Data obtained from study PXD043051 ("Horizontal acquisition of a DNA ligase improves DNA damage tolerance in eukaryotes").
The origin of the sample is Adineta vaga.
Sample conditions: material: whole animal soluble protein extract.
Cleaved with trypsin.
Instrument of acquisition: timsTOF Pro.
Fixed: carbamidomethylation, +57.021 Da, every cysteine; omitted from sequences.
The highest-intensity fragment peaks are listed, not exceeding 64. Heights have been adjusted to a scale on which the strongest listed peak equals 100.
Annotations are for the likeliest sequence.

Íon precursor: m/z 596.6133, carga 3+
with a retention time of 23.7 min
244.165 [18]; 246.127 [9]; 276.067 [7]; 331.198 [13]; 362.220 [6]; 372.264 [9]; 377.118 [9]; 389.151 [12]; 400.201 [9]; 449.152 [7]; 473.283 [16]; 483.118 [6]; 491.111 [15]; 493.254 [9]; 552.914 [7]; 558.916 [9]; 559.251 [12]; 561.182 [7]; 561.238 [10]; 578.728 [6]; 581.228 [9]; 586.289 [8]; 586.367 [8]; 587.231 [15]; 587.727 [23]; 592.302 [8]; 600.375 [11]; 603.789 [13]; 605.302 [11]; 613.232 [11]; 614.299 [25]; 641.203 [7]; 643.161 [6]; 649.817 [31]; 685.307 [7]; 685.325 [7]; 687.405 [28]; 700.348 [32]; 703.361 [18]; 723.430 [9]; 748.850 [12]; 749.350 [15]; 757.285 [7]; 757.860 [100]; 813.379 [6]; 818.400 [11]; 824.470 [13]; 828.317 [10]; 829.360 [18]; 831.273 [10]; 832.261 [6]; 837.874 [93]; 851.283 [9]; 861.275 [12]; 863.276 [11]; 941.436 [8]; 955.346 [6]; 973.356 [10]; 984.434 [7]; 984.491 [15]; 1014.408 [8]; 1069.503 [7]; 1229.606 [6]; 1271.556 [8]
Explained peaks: nothing assigned
Peptide: none found